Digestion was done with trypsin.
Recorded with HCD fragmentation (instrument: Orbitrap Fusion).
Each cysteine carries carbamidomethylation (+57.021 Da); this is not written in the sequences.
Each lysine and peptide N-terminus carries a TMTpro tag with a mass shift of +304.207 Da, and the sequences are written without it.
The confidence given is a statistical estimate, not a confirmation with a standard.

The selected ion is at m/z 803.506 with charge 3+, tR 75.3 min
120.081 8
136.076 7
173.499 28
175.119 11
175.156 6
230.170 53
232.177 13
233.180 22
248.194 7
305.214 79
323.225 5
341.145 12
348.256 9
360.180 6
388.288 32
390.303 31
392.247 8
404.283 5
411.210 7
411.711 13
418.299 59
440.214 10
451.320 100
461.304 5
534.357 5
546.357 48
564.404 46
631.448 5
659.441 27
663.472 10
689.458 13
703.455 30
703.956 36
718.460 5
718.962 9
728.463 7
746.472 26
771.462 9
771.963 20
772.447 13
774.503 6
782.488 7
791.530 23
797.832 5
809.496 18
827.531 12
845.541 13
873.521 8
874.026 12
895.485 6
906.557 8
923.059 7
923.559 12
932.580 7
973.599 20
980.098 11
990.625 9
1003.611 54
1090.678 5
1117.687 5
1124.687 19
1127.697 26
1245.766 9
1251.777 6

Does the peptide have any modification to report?
No, none.

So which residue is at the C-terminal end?
It is lysine (K).

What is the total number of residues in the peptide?
The peptide has 13 residues.

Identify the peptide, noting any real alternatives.
LQLSVQKPDQVIK
Certainty: very high
Alternative assignments: n/a

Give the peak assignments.
  451.320 y1
  564.404 y2
  663.472 y3
  791.530 y4
  906.557 y5
  1003.611 y6
  718.460 y7++
  782.488 y8++
  418.299 b1
  546.357 b2
  659.441 b3
  746.472 b4
  845.541 b5
  973.599 b6
  703.455 b7++
  809.496 b9++
  873.521 b10++
  923.059 b11++
  774.503 y4-NH3
  728.463 b4-H2O
  827.531 b5-H2O
  390.303 a1
  631.448 a3
  797.832 p-NH3+++
  341.145 int(PDQ)
  440.214 int(PDQV)
  305.214 whole tag
  703.956 b7++ iso1
  874.026 b10++ iso1
  923.559 b11++ iso1

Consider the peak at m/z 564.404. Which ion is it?
The peak at m/z 564.404 comes from y2, that is, the last 2 residues (IK), charge 1+.

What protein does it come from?
Mediator of RNA polymerase II transcription subunit 28 (Med28, P68943), residues 100 to 112.

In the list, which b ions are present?
b1, b2, b3, b4, b5, b6, b7, b9, b10 and b11.

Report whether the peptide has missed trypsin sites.
Missed sites: 0.